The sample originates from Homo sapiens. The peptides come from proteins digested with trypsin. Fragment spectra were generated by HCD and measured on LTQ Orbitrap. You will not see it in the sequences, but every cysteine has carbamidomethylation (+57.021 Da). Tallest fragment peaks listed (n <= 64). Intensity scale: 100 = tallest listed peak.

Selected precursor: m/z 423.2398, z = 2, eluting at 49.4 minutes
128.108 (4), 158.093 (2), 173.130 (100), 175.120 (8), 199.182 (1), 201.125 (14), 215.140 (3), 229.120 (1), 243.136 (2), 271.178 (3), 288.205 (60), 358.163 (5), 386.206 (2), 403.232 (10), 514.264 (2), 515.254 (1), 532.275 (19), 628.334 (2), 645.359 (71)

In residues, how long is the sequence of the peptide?
The peptide has 7 residues.

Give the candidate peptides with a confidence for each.
SIIEDLR
Conf.: 98%

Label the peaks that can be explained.
158.093,y1-NH3
173.130,a2
175.120,y1
201.125,b2
215.140,int. IE-CO
229.120,int. DL
243.136,int. IE
271.178,y2-NH3
288.205,y2
358.163,int. IED
386.206,y3-NH3
403.232,y3
514.264,y4-H2O
515.254,y4-NH3
532.275,y4
628.334,y5-NH3
645.359,y5